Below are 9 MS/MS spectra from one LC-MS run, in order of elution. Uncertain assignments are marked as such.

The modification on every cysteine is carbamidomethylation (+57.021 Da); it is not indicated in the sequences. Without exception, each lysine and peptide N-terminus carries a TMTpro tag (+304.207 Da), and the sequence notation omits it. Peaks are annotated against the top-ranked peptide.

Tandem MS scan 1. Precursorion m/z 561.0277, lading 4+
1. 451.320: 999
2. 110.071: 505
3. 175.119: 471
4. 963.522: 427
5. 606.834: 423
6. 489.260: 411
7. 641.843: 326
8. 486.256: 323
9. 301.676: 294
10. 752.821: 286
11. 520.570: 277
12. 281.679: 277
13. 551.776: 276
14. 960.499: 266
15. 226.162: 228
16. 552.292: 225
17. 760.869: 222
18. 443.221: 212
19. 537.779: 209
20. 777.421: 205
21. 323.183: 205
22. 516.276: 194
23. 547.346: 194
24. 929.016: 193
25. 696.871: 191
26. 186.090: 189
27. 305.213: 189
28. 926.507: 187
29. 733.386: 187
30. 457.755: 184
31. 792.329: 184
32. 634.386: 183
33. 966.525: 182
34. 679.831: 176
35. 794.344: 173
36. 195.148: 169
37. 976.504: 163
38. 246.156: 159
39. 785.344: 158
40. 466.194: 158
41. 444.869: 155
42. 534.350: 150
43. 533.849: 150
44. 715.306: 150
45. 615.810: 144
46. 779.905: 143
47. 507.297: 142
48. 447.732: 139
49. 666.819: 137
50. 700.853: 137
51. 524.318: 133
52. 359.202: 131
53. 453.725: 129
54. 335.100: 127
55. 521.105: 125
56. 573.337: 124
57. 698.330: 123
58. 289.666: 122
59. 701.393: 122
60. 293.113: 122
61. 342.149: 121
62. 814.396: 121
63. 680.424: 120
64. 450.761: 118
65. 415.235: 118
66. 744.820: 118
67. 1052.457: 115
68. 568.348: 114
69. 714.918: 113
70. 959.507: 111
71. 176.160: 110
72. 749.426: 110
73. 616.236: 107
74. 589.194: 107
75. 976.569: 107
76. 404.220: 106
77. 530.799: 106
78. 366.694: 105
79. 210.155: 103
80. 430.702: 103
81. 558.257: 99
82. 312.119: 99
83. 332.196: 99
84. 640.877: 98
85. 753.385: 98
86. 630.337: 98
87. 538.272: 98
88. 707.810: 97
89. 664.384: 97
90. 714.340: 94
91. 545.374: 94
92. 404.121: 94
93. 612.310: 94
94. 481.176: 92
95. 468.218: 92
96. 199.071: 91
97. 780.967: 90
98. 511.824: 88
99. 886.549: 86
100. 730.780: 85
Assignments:
mz,ion
451.320,y1
110.071,Imm-H
486.256,b7 2+
752.821,b12 2+
281.679,y2-NH3 2+
551.776,b8 2+
226.162,y1 2+
777.421,b5
305.213,tag ion
794.344,b13-H2O 2+
715.306,b11-H2O 2+
507.297,b2
749.426,a5
Ranked matches:
- AMAAQHGMDDDGTGQK (0.30)
- something else (0.70)

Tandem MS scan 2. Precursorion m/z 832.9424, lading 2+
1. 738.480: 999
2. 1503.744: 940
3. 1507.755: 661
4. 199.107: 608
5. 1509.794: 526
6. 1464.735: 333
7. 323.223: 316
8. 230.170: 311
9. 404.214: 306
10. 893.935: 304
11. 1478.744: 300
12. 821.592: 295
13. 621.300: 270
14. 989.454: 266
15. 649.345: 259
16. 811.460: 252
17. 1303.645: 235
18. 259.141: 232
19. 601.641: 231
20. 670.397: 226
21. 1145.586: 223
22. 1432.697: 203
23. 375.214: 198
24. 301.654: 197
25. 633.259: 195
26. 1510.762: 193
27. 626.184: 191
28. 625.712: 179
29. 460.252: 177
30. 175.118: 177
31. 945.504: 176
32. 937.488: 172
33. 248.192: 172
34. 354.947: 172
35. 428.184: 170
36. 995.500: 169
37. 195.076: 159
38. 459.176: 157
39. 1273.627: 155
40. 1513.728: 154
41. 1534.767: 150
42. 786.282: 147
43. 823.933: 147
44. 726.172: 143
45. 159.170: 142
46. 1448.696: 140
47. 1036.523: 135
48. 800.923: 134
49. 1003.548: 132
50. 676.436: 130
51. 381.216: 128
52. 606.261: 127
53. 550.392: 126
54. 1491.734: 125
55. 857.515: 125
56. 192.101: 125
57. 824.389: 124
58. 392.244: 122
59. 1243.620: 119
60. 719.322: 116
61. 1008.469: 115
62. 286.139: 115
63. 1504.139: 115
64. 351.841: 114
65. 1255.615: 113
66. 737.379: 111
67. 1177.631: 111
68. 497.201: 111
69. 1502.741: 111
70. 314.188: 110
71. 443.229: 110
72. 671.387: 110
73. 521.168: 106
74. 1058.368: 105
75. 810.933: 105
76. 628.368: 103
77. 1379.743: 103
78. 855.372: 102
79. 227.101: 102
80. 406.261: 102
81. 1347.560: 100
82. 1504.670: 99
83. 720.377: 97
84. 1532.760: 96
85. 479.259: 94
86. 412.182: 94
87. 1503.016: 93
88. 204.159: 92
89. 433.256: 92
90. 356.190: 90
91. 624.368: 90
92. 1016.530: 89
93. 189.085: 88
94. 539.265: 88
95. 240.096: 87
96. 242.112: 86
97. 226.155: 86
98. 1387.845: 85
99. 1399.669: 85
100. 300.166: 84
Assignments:
mz,ion
649.345,b4
259.141,y2-NH3
670.397,y6
1145.586,y11
460.252,y4
175.118,y1
945.504,y9
995.500,b8
1273.627,y13
823.933,p-H2O 2+
392.244,b1
1255.615,y13-H2O
443.229,y4-NH3
720.377,b5
356.190,y3-NH3
1016.530,y10
Ranked matches:
- SGAQ(deam)ASSTPLSPTR (0.80)
- something else (0.20)

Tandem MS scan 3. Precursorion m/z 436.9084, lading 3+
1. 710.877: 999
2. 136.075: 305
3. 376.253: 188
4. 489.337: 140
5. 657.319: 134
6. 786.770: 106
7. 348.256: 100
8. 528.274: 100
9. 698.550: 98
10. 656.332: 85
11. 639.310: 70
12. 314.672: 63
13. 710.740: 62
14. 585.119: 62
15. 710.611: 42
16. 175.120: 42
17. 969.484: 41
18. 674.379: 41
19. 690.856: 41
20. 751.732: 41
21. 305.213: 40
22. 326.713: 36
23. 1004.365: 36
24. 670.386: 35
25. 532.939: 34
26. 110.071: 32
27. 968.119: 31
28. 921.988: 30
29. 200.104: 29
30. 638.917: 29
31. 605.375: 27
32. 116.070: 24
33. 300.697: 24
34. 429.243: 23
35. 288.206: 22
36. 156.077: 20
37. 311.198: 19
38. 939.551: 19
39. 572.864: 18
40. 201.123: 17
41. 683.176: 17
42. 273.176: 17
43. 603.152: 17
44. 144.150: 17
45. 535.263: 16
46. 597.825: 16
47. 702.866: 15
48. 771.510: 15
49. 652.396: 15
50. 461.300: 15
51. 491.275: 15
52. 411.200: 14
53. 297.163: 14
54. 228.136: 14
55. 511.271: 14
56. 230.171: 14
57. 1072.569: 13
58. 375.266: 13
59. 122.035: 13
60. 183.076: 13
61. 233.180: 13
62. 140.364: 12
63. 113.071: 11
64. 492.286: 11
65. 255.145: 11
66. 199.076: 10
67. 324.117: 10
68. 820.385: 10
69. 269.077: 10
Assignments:
mz,ion
136.075,Imm-Y
376.253,b1
489.337,b2
657.319,y5
348.256,a1
528.274,y4
639.310,y5-H2O
175.120,y1
305.213,tag ion
288.206,y2
652.396,b3
820.385,y6
Ranked matches:
- ALYEQ(-nh3)EIR (0.70)
- something else (0.30)

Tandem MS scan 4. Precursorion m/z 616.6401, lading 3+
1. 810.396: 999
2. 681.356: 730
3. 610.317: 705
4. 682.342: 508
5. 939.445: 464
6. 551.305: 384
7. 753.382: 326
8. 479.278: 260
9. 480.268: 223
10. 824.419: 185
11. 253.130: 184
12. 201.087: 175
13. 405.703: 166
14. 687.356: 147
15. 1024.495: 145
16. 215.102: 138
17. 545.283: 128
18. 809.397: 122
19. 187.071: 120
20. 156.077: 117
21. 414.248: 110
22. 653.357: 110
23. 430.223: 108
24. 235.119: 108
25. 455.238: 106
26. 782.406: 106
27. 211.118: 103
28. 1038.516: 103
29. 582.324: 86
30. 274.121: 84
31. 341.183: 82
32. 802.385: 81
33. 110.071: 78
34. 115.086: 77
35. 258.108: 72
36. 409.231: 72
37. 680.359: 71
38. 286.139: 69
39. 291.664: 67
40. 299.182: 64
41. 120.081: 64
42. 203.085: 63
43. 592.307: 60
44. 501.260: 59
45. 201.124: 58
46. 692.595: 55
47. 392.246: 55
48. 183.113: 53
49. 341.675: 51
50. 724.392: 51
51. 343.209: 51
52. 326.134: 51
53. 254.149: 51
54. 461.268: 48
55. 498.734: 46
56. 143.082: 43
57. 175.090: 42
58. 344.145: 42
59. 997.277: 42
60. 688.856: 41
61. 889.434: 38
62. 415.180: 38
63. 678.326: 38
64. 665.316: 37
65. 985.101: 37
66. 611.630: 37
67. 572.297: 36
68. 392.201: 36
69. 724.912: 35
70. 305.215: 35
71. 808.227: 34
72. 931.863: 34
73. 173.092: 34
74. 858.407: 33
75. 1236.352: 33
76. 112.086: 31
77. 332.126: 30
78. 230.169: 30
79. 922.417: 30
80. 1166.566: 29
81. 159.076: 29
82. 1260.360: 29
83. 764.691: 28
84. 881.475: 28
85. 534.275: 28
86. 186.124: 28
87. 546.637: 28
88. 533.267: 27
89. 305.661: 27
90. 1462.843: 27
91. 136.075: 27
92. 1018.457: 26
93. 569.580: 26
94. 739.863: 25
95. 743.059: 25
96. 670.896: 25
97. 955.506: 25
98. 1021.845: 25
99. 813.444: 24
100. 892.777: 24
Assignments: none made
Ranked matches: not identified

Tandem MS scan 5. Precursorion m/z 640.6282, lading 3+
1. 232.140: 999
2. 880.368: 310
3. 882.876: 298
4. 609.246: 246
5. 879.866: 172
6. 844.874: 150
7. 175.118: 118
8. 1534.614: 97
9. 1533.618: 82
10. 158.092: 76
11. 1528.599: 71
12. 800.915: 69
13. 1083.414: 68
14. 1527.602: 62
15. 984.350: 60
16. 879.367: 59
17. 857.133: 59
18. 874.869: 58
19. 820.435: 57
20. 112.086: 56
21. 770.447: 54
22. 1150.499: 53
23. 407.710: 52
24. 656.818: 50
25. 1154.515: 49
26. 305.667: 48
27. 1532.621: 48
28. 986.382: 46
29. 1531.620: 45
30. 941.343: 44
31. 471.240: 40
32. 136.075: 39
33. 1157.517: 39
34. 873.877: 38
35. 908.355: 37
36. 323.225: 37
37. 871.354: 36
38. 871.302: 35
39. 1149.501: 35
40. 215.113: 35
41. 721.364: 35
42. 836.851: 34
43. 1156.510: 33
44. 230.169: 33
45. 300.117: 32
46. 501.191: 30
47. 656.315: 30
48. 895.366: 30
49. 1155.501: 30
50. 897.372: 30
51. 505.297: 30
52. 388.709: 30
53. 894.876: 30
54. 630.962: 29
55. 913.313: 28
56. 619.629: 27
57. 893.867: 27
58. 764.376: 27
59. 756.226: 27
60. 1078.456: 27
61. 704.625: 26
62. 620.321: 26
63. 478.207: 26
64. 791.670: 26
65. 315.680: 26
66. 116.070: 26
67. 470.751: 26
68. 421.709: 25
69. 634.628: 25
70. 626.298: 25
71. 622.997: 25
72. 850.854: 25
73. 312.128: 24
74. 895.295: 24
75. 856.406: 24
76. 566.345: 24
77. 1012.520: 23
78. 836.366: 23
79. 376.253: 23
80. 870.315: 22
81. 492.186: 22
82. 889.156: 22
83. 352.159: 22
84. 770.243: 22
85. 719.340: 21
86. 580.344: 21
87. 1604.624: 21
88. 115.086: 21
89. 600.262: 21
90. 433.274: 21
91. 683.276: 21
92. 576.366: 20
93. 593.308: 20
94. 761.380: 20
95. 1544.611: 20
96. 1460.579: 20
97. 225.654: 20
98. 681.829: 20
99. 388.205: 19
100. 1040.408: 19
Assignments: none made
Ranked matches: not identified

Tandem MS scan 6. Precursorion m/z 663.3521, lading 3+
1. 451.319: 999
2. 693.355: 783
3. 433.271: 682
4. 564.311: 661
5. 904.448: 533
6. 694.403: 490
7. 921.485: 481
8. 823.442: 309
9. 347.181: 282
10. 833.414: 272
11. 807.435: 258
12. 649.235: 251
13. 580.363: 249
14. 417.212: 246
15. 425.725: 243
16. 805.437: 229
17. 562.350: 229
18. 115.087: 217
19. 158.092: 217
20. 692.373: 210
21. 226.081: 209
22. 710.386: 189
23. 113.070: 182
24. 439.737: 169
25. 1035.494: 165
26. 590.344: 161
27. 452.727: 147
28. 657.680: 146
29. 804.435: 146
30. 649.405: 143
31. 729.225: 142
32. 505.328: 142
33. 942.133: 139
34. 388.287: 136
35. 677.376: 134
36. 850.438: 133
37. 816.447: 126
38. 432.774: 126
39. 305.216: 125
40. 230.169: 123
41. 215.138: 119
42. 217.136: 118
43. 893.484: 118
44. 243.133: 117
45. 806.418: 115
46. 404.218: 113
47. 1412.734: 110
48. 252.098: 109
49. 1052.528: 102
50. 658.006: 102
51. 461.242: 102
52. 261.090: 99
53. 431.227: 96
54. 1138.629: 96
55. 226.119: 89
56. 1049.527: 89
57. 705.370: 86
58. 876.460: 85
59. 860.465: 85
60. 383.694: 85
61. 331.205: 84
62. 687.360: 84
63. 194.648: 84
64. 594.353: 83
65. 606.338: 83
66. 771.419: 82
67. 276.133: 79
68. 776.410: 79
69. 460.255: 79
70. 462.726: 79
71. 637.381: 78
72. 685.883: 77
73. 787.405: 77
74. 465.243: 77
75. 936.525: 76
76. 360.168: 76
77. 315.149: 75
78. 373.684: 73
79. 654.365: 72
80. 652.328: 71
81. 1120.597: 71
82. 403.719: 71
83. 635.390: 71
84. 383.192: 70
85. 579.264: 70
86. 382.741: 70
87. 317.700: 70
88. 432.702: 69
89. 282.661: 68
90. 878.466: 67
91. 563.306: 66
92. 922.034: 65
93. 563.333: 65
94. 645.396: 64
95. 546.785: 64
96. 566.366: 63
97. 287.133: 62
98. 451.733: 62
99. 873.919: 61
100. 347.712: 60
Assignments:
mz,ion
451.319,y1
693.355,b3
433.271,b1
564.311,b2
904.448,b5-NH3
694.403,y3
921.485,b5
823.442,y4
833.414,b4-NH3
580.363,y2
417.212,b4-NH3 2+
425.725,b4 2+
805.437,y4-H2O
562.350,y2-H2O
1035.494,b6-NH3
452.727,b5-NH3 2+
657.680,p-NH3 3+
677.376,y3-NH3
850.438,b4
305.216,tag ion
215.138,internal LE-CO
893.484,a5
243.133,internal LE
806.418,y4-NH3
1052.528,b6
461.242,b5 2+
261.090,internal ME
1138.629,y7
460.255,y5-NH3 2+
936.525,y5
360.168,internal R(cit)AM
1120.597,y7-H2O
403.719,y4-NH3 2+
563.333,y2-NH3
287.133,internal ER(cit)
347.712,y3 2+
Ranked matches:
- QMER(cit)AMLENEK (0.90)
Modified residues: citrullination on R4 | Theoretical neutral mass: 1987.0364 Da | Protein match: Moesin (MSN, P26038)

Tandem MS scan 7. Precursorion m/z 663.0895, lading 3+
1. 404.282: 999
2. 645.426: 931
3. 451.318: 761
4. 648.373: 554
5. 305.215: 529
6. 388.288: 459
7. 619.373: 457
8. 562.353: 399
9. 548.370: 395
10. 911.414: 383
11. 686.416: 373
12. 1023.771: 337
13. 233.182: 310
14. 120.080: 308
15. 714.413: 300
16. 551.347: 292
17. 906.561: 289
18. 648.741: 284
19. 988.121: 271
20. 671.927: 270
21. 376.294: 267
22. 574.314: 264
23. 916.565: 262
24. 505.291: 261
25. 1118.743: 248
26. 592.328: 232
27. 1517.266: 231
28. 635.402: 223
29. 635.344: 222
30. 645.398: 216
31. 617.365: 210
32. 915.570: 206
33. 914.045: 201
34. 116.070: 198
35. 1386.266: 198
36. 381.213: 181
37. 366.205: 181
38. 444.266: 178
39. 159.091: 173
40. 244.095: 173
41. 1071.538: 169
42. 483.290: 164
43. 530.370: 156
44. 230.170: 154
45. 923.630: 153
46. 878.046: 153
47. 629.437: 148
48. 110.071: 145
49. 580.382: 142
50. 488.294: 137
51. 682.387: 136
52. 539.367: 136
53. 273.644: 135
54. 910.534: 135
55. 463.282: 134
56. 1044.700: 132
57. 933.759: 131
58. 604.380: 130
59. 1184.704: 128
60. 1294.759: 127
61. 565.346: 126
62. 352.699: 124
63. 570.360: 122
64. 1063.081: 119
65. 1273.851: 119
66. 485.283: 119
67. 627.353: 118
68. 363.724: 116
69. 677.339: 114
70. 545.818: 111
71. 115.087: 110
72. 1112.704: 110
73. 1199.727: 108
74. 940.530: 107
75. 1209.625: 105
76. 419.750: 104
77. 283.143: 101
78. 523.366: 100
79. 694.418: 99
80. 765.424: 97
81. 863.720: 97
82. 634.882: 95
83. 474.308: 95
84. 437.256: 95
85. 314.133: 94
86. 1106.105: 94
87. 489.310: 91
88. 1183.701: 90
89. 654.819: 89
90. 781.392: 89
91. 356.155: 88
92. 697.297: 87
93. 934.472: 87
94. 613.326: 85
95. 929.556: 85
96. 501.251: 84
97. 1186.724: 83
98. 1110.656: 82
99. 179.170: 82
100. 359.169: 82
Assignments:
mz,ion
404.282,b1
645.426,y3
451.318,y1
305.215,tag ion
548.370,y2
686.416,a3
120.080,Imm-F
714.413,b3
551.347,b2
671.927,b6 2+
376.294,a1
580.382,y5-NH3 2+
539.367,y4 2+
910.534,b5
1273.851,y6
523.366,a2
Ranked matches:
- VFYPVKPPK (0.99)
Modified residues: only the fixed ones | Theoretical neutral mass: 1986.2488 Da | Protein match: Intermembrane lipid transfer protein VPS13A (VPS13A, Q96RL7)

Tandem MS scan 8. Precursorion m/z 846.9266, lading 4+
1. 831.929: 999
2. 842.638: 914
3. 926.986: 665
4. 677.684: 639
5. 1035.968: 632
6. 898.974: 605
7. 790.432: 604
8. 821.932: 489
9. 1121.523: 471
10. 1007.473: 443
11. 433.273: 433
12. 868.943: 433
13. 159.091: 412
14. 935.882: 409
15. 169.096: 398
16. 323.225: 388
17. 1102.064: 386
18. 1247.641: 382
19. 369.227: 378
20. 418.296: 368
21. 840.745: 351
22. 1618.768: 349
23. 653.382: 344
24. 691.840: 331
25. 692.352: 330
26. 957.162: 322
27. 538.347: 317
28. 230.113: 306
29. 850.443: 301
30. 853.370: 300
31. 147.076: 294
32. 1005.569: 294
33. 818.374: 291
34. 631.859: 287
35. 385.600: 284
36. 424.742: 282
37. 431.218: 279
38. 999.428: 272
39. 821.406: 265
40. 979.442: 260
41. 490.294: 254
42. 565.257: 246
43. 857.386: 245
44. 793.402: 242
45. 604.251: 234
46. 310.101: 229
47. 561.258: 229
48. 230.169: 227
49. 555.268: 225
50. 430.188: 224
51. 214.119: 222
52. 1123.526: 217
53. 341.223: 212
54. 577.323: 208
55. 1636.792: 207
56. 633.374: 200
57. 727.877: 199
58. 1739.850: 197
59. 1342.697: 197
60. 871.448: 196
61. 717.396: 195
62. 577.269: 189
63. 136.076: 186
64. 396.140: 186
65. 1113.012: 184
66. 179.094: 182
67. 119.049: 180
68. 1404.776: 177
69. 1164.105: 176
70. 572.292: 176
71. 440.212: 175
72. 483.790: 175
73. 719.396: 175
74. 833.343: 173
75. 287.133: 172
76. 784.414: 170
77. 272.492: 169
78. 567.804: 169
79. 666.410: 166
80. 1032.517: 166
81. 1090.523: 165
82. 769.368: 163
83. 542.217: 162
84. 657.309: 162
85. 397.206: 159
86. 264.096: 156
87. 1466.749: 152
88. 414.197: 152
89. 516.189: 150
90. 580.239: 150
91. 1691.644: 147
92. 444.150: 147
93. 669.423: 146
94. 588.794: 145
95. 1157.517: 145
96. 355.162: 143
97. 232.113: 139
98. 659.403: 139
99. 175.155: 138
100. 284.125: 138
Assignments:
mz,ion
926.986,y15 2+
1121.523,b8
1007.473,b6
433.273,b1
159.091,Imm-W
369.227,y3
692.352,b4
821.406,b5
490.294,b2
793.402,a5
577.323,b3
Ranked matches:
- QGSDEWGGPAELGPGEAGPGWQDKPPR picked at isotope +1 (0.80)
- QGSDEWGGPAELGPGEAGPGWQ(deam)DKPPR (0.05)
- something else (0.15)
The 1 Da shift has two readings: isotope or deamidation.
Protein match: Protein Smaug homolog 2 (SAMD4B, Q5PRF9)

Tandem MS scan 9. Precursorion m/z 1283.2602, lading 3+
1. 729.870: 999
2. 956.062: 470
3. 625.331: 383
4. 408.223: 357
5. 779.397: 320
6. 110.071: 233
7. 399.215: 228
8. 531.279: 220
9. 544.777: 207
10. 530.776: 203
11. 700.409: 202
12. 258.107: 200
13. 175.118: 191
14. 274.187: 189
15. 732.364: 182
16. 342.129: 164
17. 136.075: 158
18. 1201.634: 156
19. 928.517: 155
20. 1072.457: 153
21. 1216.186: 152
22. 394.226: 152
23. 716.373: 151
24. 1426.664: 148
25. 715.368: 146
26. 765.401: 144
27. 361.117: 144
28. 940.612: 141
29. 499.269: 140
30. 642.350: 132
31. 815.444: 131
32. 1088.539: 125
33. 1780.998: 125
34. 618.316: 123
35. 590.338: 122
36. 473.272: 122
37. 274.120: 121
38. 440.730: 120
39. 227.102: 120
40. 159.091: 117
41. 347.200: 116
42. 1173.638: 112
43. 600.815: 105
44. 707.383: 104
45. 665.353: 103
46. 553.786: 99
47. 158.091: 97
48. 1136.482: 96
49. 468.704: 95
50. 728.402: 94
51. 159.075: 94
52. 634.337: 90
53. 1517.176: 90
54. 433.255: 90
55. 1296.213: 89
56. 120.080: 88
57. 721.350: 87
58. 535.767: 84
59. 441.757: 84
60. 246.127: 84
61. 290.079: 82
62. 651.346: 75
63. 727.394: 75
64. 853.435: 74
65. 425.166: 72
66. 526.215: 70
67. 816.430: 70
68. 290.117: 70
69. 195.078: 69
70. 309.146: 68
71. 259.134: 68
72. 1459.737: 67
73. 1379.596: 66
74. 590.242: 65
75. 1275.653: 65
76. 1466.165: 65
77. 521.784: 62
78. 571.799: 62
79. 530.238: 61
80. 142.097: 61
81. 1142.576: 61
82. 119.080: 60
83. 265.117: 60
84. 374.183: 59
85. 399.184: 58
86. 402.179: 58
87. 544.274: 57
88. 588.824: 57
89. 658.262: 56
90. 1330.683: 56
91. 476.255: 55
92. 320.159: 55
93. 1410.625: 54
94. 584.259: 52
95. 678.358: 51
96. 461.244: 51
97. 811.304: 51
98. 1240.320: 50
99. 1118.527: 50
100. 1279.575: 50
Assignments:
mz,ion
729.870,b10 2+
408.223,b5 2+
779.397,b11 2+
110.071,Imm-H
399.215,b5-H2O 2+
531.279,y5
544.777,b7 2+
700.409,a4
258.107,internal AGE
175.118,y1
274.187,y2
732.364,y7
342.129,internal PED
136.075,Imm-Y
1201.634,b8
928.517,b6
361.117,internal CEA
815.444,b5
1088.539,b7
618.316,y6
159.091,Imm-W
1173.638,a8
665.353,b9 2+
158.091,y1-NH3
1136.482,y20-H2O 2+
728.402,b4
120.080,Imm-F
721.350,b10-NH3 2+
535.767,b7-H2O 2+
1379.596,y12
402.179,internal CIQ
1118.527,y10
Ranked matches:
- GTQHSLCIQEVFPEDTGTYTCEAWNSAGEVR picked at isotope +1 (0.99)
Modified residues: only the fixed ones | Theoretical neutral mass: 3845.7586 Da | Protein match: Myosin light chain kinase, smooth muscle (MYLK, Q15746)

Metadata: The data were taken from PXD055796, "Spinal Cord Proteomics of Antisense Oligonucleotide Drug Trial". The biological source of the sample is Homo sapiens. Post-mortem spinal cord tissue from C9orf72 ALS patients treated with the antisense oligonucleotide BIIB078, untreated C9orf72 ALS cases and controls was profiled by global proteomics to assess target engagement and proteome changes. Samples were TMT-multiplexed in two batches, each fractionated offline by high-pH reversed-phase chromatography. Protease: trypsin. Instrument used: Orbitrap Astral. Fragmentation used: HCD.